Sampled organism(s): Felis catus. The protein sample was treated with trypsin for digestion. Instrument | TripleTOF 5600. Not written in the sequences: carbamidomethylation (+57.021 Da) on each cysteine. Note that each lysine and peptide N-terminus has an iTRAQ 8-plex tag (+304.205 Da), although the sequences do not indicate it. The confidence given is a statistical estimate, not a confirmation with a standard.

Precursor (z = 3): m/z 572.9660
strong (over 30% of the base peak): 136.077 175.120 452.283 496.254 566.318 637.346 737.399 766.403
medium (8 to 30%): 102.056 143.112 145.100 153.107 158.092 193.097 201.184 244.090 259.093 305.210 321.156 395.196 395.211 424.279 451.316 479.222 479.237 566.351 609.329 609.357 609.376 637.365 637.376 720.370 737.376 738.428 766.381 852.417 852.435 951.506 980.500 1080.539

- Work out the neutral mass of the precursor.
  Subtract 1.00728 from the m/z and multiply the result by 3: 1715.876 Da.

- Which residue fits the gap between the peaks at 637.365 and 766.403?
  gap=129.038; residue=glutamate (E); residue mass=129.043

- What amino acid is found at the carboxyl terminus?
  Arginine, symbol R.

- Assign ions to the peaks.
  175.12: y(1)+, 395.21: y(3)+, 496.25: y(4)+, 609.33: y(5)+, 737.40: y(6)+, 852.42: y(7)+, 951.51: y(8)+, 1080.54: y(9)+, 452.28: b(1)+, 566.32: b(2)+, 637.37: b(3)+, 766.40: b(4)+, 980.50: b(6)+, 158.09: y(1)-NH3+, 321.16: y(2)-NH3+, 479.22: y(4)-NH3+, 720.37: y(6)-NH3+, 424.28: a(1)+, 609.36: a(3)+, 102.06: imm(E), 136.08: imm(Y)

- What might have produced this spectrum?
  - FNAEVDQITGYR (prob. 0.99)

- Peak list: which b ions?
  b1, b2, b3, b4 and b6.

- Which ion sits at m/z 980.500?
  At m/z 980.500: b(6)+, corresponding to the first 6 residues (FNAEVD), charge 1+.

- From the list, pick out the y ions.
  y1, y3, y4, y5, y6, y7, y8 and y9.